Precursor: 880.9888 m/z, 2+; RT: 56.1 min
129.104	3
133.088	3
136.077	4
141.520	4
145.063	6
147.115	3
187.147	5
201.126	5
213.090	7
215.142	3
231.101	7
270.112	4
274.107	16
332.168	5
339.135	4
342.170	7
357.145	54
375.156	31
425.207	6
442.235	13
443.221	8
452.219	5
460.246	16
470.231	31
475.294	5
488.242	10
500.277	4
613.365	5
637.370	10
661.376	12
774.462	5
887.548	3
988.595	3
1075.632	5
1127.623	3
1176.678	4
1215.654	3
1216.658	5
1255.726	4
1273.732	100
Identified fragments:
  147.115 y1
  475.294 y5
  661.376 y6
  774.462 y7
  887.548 y8
  988.595 y9
  1075.632 y10
  1176.678 y11
  1273.732 y12
  637.370 y12^2+
  145.063 b2
  274.107 b3
  375.156 b4
  488.242 b5
  129.104 y1-18
  1255.726 y12-18
  357.145 b4-18
  470.231 b5-18
  460.246 a5
  187.147 internal TI-28
  213.090 internal ET-18
  215.142 internal TI
  231.101 internal ET
  500.277 internal PTSTL
  613.365 internal PTSTLI
Ranked matches:
1. SGETIPTSTLIWTAGVK | firm
PTMs: none | Chemical formula: C79H129N19O26 | Calculated mass: 1759.9356 Da | Mass error: +15.6 ppm | Matched intensity: 81% | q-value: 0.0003 | Protein: NADH:ubiquinone reductase (non-electrogenic) (RAK27_12665, A0AAW9KBH1) | Residues: 249-265 | Measured neutral mass: 1759.963 Da

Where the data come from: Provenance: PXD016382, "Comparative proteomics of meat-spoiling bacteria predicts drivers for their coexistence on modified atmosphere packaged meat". Recorded for this sample: material: bacterial cells; medium: meat simulation medium; time: exponential growth phase. Digested with trypsin. Spectra were acquired by HCD fragmentation; the instrument was Q Exactive HF-X.